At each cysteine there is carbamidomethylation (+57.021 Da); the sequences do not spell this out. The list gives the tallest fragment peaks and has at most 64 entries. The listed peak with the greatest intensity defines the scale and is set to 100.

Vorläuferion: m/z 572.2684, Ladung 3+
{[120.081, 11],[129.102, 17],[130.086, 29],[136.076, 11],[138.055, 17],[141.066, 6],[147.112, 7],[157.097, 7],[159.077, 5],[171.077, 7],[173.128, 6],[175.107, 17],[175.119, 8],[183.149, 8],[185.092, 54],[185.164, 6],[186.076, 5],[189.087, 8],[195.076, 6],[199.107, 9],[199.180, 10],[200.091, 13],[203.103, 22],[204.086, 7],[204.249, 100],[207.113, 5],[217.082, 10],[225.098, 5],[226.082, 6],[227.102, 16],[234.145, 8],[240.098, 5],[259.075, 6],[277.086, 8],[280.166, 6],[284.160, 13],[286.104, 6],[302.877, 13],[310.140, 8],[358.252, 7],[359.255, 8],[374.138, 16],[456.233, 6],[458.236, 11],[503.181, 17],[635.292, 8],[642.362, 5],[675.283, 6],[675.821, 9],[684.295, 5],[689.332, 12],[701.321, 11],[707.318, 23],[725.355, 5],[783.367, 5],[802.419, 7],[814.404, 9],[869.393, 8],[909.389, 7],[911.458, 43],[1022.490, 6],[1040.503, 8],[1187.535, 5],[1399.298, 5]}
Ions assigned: {"y1": 147.112, "y2": 234.145, "y4": 458.236, "y6": 701.321, "y7": 814.404, "y8": 911.458, "y8++": 456.233, "y9": 1040.503, "y10": 1187.535, "y12++": 707.318, "b2": 203.103, "y1-H2O": 129.102, "y1-NH3": 130.086, "y6-NH3": 684.295, "y9-H2O": 1022.490, "b2-H2O": 185.092, "b3-H2O": 284.160, "a2": 175.107, "int(PEM[Oxidation])": 374.138, "int(PEM[Oxidation]E)": 503.181}
Putative peptide: TTVPEM[Oxidation]EPLQDSHSK
Probability correct: 99%
Formula: C71H115N19O28S; Error: -2.7 ppm; Bonds covered: 10 of 14; Protein: Peripherin (Prph, P15331); Residues: 425-439

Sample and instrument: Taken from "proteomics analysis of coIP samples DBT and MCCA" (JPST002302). Sample: Mus musculus. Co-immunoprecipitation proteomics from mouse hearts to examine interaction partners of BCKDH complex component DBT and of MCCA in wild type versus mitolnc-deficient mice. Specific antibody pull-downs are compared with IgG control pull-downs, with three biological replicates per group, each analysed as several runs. Experimental condition: treatment: IgG control pull-down. For digestion, trypsin was used. MS/MS on Q Exactive, fragmentation by HCD.